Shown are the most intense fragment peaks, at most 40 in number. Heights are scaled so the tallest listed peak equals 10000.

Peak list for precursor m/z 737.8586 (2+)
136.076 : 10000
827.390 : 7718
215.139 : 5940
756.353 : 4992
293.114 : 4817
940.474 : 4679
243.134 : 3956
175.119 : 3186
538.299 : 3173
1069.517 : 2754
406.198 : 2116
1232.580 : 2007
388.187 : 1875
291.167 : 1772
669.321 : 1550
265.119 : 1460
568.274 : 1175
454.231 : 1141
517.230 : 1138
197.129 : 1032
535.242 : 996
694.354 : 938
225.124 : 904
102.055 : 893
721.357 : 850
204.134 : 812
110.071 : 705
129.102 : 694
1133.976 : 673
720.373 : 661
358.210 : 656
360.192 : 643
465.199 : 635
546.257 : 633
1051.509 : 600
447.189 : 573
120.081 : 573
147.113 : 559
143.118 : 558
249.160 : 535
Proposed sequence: ELYELASTNYSGK 99%
Theoretical neutral mass: 1473.6987 Da; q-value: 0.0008; Precursor neutral mass: 1473.703 Da; Residues the ladder does not order: E1-L2
Peak assignments:
- immonium Y, 136.08
- y8+, 827.39
- a2+, 215.14
- y7+, 756.35
- int YE, 293.11
- y9+, 940.47
- b2+, 243.13
- y10+, 1069.52
- b3+, 406.20
- y11+, 1232.58
- b3-H2O+, 388.19
- y3+, 291.17
- y6+, 669.32
- int YE-CO, 265.12
- y5+, 568.27
- y4+, 454.23
- b4-H2O+, 517.23
- b4+, 535.24
- b2-H2O+, 225.12
- a1+, 102.06
- y2+, 204.13
- y1-H2O+, 129.10
- y10-H2O+, 1051.51
- y1+, 147.11

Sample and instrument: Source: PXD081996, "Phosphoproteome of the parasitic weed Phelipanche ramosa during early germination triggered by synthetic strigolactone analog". Sample details: organism: Phelipanche ramosa; material: seeds. Protease: trypsin. Instrument: Orbitrap Exploris 240, HCD.